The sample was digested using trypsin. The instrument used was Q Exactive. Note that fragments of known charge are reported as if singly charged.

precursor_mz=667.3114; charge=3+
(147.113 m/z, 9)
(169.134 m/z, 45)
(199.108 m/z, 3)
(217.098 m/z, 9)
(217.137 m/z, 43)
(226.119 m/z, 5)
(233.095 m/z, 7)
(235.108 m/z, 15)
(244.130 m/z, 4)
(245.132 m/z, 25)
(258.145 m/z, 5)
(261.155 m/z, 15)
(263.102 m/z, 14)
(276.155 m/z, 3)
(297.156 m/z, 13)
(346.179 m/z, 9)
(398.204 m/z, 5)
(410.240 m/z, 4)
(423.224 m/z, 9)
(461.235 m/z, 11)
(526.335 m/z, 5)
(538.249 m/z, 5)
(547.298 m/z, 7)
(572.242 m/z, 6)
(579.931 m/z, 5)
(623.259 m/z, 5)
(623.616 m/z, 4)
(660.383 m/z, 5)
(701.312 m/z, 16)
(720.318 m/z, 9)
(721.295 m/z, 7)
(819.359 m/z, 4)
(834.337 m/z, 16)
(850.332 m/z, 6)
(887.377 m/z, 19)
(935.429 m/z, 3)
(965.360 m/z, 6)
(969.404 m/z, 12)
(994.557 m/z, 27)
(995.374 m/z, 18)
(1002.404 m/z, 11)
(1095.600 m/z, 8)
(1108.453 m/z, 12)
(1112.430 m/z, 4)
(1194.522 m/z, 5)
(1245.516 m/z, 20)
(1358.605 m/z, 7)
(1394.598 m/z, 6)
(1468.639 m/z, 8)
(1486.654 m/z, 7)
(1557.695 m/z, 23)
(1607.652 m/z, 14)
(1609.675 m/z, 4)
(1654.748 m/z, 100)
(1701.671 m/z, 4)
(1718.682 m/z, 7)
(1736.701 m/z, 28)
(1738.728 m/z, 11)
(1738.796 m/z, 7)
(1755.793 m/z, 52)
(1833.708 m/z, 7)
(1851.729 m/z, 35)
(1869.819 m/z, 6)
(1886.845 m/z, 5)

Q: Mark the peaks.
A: 147.113 (y1 +K) | 261.155 (y2 +N) | 461.235 (y4 +AE) | 720.318 (y7 +GSD) | 995.374 (y9 +C[Carbamidomethyl]D) | 1108.453 (y10 +I) | 1245.516 (y11 +H) | 623.259 (y11 2+) | 1358.605 (y12 +I) | 1486.654 (y13 +Q) | 1557.695 (y14 +A) | 1654.748 (y15 +P) | 1755.793 (y16 +T) | 1886.845 (y17 +M) | 245.132 (b2 +LM) | 346.179 (b3 +T) | 244.130 (y2-NH3) | 1468.639 (y13-H2O) | 819.359 (y15-NH3 2+) | 1869.819 (y17-NH3) | 217.137 (a2) | 199.108 (internal-TP) | 233.095 (internal-MT) | 297.156 (internal-PAQ) | 398.204 (internal-TPAQ) | 410.240 (internal-PAQI) | 547.298 (internal-PAQIH) | 660.383 (internal-PAQIHI)

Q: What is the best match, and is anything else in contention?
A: LMTPAQIHIC[Carbamidomethyl]DGSDAENK
ID confidence: 99%

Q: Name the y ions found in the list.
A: y1, y2, y4, y7, y9, y10, y11, y12, y13, y14, y15, y16 and y17.